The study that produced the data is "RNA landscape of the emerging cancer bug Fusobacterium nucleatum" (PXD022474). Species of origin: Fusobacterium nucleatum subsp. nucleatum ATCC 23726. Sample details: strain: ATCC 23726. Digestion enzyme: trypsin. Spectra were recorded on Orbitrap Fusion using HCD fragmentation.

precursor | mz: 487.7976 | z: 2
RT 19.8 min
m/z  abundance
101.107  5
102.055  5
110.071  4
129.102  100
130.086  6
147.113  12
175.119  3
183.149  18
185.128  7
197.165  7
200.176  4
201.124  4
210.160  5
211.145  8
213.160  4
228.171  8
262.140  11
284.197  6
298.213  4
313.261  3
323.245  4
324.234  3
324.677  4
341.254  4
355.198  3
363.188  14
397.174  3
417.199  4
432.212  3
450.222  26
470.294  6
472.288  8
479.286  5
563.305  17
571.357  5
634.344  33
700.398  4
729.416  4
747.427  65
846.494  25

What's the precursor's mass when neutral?
973.581 Da, from (m/z − 1.00728) × 2.

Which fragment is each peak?
y1 +K 147.11
y2 +D 262.14
y3 +T 363.19
y4 +S 450.22
y5 +L 563.31
y6 +A 634.34
y7 +I 747.43
y8 +V 846.49
b2 +KV 228.17
b3 +I 341.25
y1-H2O 129.10
y1-NH3 130.09
y4-H2O 432.21
y7-H2O 729.42
b2-H2O 210.16
b2-NH3 211.15
b3-H2O 323.25
a1 101.11
a2 200.18
a3 313.26
parent-NH3++ 479.29
int. IA 185.13
int. LS 201.12
int. VI 213.16
int. VIA 284.20
int. IAL 298.21
int. LSTD 417.20

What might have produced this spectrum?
{"KVIALSTDK": "very high, 99%"}